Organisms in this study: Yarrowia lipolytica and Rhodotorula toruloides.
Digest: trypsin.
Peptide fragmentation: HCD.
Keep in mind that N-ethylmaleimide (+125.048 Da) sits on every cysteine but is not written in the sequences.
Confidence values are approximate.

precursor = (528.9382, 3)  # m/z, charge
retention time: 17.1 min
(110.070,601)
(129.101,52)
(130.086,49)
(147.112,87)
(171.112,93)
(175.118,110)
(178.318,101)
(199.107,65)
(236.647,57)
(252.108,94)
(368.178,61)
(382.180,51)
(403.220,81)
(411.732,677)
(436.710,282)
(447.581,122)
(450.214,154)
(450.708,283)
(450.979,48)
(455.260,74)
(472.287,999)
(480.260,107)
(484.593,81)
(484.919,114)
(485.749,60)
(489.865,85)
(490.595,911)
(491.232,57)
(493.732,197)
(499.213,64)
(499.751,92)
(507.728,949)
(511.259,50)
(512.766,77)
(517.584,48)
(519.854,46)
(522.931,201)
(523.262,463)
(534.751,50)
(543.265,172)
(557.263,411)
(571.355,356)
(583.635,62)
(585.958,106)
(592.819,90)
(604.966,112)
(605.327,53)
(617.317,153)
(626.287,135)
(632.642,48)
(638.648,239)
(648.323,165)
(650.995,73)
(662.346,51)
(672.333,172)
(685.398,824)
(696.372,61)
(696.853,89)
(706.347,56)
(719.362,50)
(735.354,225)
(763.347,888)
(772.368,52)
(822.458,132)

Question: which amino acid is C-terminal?
That is arginine (R).

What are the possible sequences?
  DERPQHHNVPLSR (very strong)

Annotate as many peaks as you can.
175.118  y1
472.287  y4
236.647  y4²⁺
571.355  y5
685.398  y6
822.458  y7
411.732  y7²⁺
480.260  y8²⁺
592.819  y10²⁺
447.581  y11³⁺
490.595  y12³⁺
626.287  b5
763.347  b6
382.180  b6²⁺
450.708  b7²⁺
507.728  b8²⁺
557.263  b9²⁺
455.260  y4-NH3
403.220  y7-NH3²⁺
499.213  b8-NH3²⁺
735.354  a6
522.931  p-H2O³⁺
523.262  p-NH3³⁺
252.108  internal HN
511.259  internal ERPQ
110.070  Imm-H